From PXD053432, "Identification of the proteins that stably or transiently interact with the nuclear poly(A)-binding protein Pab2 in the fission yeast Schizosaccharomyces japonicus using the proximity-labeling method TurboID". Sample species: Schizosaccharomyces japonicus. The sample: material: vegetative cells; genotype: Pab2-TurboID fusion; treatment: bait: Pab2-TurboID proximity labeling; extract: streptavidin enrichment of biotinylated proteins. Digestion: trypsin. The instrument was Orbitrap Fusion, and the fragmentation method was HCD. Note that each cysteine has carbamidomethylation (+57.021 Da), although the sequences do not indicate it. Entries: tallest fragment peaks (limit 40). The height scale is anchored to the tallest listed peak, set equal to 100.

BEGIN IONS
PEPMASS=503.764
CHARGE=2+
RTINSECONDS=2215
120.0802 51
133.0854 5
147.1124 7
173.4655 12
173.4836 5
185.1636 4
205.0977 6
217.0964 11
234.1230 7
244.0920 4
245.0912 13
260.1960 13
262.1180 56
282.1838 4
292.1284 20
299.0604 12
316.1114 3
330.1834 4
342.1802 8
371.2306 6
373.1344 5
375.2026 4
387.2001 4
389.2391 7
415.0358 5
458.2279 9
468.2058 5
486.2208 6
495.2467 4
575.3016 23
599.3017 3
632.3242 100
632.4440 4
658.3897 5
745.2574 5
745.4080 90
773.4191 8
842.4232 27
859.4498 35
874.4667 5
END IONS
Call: FNLGADELK - high, 99%
Elemental formula: C45H71N11O15; Intensity explained: 75%; Backbone bonds with an ion: 7 of 8; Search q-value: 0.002; From protein: Profilin (cdc3, B6K8A4); Position in protein: 37-45; Taxon: Schizosaccharomyces japonicus; Cleavage: one end was not made by the enzyme; Residues the ladder does not order: A5-D6
Labelled peaks: y1 (147.1124), y2 (260.1960), y3 (389.2391), y5 (575.3016), y6 (632.3242), y7 (745.4080), y8 (859.4498), b2 (262.1180), b3 (375.2026), y3-H2O (371.2306), y8-NH3 (842.4232), b2-NH3 (245.0912), a2 (234.1230), precursor-NH3^2+ (495.2467), int GAD (244.0920), int ADE (316.1114), int GADE (373.1344), imm F (120.0802)